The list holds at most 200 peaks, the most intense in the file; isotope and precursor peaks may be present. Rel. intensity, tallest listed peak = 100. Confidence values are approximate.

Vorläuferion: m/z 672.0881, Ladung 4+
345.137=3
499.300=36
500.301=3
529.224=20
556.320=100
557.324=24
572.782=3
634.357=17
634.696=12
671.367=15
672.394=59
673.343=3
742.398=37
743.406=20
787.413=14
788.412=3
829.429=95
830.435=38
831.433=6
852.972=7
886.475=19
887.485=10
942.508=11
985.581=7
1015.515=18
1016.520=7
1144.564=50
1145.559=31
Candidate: SPADRFIVEEPSTQDAISWGPINR (fairly high, 90%)
Theoretical neutral mass: 2684.3194 Da | Intensity explained: 82% | Bonds covered: 9 of 23 | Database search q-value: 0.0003 | Stretches of unproven order: S1-I7, P11-A16, P21-R24
Explained peaks:
556.320 y5
829.429 y7
1144.564 b10
830.435 y7 iso1
742.398 y6
499.300 y4
1145.559 b10 iso1
557.324 y5 iso1
529.224 int. PSTQD
743.406 y6 iso1
886.475 b8
1015.515 b9
787.413 b7
942.508 y8
887.485 b8 iso1
1016.520 b9 iso1
831.433 y7 iso2
788.412 b7 iso1
572.782 b10²⁺
500.301 y4 iso1
345.137 int. TQD

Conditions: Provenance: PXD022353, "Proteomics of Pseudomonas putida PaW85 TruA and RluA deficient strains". Species of origin: Pseudomonas putida KT2440. Conditions of this sample: strain: PaW85 (KT2440 isogenic); material: whole cells; genotype: truA deletion; medium: M9 glucose + casamino acids; time: mid-log phase. Proteolytic enzyme: trypsin. Tandem mass spectra were obtained on LTQ Orbitrap XL.